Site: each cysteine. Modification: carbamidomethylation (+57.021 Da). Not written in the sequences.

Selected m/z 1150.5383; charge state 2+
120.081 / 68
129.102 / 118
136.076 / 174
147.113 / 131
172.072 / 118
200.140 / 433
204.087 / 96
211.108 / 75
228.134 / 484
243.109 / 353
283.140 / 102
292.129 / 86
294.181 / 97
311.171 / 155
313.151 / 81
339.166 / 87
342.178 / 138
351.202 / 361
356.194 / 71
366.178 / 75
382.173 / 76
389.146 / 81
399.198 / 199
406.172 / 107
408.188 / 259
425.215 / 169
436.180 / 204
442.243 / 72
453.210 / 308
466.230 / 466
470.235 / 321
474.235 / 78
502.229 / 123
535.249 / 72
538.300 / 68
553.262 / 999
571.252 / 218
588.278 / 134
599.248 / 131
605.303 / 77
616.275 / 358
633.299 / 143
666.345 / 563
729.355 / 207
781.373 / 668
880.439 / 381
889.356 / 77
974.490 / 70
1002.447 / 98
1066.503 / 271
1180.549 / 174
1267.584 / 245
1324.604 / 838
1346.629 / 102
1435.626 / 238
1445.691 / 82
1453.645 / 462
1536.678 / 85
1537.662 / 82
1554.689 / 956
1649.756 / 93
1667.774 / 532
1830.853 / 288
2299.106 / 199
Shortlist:
1. NLNGAYLTEGSNGEVDISN[+0.9840]GFK (very high)
Matched intensity: 82% | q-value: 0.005 | Source protein: Ubiquitin carboxyl-terminal hydrolase 16 (USP16, Q9Y5T5) | Location: 556-577 | Protein's organism: Homo sapiens | Observed mass: 2299.062 Da
Fragment matches: imm(F) = 120.081 | y1-H2O = 129.102 | imm(Y) = 136.076 | y1 = 147.113 | internal NG = 172.072 | a2 = 200.140 | b2-NH3 = 211.108 | b2 = 228.134 | internal NGA = 243.109 | internal GAY = 292.129 | y2 = 294.181 | b3 = 342.178 | y3 = 351.202 | internal LNGA = 356.194 | b4-NH3 = 382.173 | b4 = 399.198 | internal NGAY = 406.172 | a5 = 442.243 | b5-NH3 = 453.210 | y4 = 466.230 | b5 = 470.235 | y5-H2O = 535.249 | y5 = 553.262 | a6 = 605.303 | b6-NH3 = 616.275 | b6 = 633.299 | y6 = 666.345 | b7-NH3 = 729.355 | y7 = 781.373 | y8 = 880.439 | y10 = 1066.503 | y11 = 1180.549 | y12 = 1267.584 | y13 = 1324.604 | y14-H2O = 1435.626 | y14 = 1453.645 | y15-H2O = 1536.678 | y15-NH3 = 1537.662 | y15 = 1554.689 | y16-H2O = 1649.756 | y16 = 1667.774 | y17 = 1830.853

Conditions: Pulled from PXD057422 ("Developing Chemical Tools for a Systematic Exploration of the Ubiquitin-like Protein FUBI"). The sample was prepared from Homo sapiens. Conditions of this sample: strain: HEK293T; material: cell lysate pulldown; extract: neutravidin affinity pulldown. Proteins were subjected to digestion with trypsin. The spectra were recorded on Orbitrap Exploris 480. Fragment peaks have been charge-reduced to 1+ wherever their charge could be determined.